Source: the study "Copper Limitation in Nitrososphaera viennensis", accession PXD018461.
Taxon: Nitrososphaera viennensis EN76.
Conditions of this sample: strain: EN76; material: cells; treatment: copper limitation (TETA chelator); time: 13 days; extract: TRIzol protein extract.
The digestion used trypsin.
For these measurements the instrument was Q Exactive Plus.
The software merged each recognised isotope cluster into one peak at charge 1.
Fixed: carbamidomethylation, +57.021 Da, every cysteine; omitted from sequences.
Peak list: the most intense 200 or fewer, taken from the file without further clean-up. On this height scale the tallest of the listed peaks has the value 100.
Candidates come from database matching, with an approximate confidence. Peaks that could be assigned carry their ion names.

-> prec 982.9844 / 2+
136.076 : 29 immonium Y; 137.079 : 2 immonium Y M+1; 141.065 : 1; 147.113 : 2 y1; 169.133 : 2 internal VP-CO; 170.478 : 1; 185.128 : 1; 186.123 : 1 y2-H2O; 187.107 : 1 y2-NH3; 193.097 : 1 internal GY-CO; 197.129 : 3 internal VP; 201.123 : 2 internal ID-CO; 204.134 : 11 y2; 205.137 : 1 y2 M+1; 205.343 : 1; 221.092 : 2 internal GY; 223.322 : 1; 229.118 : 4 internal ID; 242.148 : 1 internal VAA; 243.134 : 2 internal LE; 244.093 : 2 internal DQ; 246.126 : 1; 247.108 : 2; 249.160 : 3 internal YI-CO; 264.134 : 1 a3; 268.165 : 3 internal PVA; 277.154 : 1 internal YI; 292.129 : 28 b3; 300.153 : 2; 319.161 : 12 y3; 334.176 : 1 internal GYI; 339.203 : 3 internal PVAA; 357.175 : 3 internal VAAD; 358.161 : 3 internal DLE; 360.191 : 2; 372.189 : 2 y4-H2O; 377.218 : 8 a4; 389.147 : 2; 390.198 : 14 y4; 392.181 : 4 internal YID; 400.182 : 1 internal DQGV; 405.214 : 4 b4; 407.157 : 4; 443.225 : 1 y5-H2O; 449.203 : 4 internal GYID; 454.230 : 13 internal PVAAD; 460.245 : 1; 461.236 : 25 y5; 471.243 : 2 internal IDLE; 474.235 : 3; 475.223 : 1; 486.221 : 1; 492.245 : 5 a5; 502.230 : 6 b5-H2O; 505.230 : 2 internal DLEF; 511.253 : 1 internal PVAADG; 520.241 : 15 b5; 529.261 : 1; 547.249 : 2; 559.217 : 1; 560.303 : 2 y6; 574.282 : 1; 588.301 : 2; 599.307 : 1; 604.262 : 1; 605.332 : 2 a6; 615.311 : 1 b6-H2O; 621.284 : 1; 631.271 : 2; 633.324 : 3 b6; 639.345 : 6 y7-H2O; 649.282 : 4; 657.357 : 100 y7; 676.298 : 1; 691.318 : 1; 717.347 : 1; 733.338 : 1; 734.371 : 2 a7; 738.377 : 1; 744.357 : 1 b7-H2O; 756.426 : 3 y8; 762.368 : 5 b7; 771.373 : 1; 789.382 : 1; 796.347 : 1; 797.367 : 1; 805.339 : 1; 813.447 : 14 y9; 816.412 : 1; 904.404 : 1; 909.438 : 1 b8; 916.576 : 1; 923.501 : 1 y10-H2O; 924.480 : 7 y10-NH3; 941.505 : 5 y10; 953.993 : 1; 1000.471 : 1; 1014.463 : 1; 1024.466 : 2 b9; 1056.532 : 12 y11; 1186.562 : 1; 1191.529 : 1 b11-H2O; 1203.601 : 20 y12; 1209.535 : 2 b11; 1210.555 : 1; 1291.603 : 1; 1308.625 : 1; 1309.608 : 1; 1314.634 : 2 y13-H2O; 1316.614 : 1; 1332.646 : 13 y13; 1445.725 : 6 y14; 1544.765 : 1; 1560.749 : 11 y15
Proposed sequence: AGYIDLEFDQGVPVAADGK, probability 99%
PTMs: none; Chemical formula: C88H133N21O30; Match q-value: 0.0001; Organism: Nitrososphaera viennensis; Residues the ladder does not order: A1-Y3